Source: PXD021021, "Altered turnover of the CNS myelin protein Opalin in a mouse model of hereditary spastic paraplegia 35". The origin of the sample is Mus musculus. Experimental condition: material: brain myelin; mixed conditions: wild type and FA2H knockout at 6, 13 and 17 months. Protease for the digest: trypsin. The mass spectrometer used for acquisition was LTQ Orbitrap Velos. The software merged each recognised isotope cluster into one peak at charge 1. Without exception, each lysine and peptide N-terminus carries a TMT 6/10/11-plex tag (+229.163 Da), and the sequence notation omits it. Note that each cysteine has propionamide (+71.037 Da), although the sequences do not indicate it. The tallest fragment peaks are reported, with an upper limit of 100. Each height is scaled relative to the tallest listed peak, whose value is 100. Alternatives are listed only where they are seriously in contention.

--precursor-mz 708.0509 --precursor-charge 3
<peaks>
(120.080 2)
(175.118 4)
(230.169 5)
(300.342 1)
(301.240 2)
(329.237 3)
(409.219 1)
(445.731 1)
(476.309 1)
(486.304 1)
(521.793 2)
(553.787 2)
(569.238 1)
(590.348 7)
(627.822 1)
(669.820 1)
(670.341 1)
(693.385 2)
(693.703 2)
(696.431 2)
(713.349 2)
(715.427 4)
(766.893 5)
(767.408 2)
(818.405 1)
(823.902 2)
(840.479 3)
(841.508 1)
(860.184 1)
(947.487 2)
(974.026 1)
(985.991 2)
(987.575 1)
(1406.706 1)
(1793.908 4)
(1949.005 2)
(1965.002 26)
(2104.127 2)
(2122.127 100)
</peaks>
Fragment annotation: [(175.118, "y1 +R"), (409.219, "y3 +FS"), (521.793, "y6++ +FKE"), (766.893, "y10++"), (1793.908, "y12 +FN"), (329.237, "b1 +V"), (476.309, "b2 +F"), (590.348, "b3 +N"), (301.240, "a1"), (2122.127, "p"), (120.080, "immonium F"), (230.169, "tag ion")]
Match: VFNPYTEFKEFSR, probability 99%
PTMs: only the fixed ones
Calculated monoisotopic mass: 2121.1301 Da
Precursor mass error: +0.4 ppm
Cleavages seen: 6 of 12
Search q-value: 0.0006
Source protein: EF-hand domain-containing protein D2 (Efhd2, Q9D8Y0)
Protein's organism: Mus musculus
Observed mass: 2121.131 Da
Stretches of unproven order: P4-E7, F8-E10, F11-S12